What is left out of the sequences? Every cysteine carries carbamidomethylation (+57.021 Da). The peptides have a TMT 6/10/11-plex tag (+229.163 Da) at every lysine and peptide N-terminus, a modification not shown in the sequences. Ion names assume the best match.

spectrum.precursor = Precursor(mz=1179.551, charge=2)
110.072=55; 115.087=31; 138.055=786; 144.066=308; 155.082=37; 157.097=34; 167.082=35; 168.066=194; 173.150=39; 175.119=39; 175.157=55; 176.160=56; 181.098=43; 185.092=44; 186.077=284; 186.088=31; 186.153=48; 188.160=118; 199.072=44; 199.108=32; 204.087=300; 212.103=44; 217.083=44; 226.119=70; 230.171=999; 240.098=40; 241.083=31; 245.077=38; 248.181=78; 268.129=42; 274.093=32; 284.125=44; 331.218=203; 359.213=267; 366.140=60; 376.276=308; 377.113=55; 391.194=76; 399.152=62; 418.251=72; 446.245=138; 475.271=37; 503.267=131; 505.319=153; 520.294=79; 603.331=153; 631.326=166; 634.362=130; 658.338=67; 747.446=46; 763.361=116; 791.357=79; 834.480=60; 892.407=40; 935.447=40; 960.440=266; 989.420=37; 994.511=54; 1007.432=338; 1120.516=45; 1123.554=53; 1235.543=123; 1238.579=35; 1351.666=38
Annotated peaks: 376.276 = y1 +K, 505.319 = y2 +E, 634.362 = y3 +E, 747.446 = y4 +L, 834.480 = y5 +S, 994.511 = y6 +C, 1123.554 = y7 +E, 1238.579 = y8 +D, 1351.666 = y9 +I, 359.213 = b1 +E, 446.245 = b2 +S, 503.267 = b3 +G, 631.326 = b4 +Q, 791.357 = b5 +C, 892.407 = b6 +T, 1007.432 = b7 +D, 1120.516 = b8 +I, 1235.543 = b9 +D, 989.420 = b7-H2O, 331.218 = a1, 418.251 = a2, 475.271 = a3, 603.331 = a4, 763.361 = a5, 377.113 = internal CTD, 230.171 = intact tag
Possible peptides: {"ESGQCTDIDECSLEEK": 0.99}
Mods: only the fixed ones
Chemical formula: C89[13C]8H158N22[15N]2O39S2
Cleavages seen: 15 of 15
From protein: Protein disulfide isomerase Creld2 (Creld2, Q9CYA0)
Protein positions: 282-297
Precursor neutral mass: 2357.087 Da
Residues whose order the peaks leave open: none

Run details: Organism: Mus musculus. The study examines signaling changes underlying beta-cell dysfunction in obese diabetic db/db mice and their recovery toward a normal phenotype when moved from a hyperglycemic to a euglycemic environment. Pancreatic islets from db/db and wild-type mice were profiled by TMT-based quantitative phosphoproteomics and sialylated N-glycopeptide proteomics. Sample conditions: strain: C57BL/6J; material: pancreatic islets.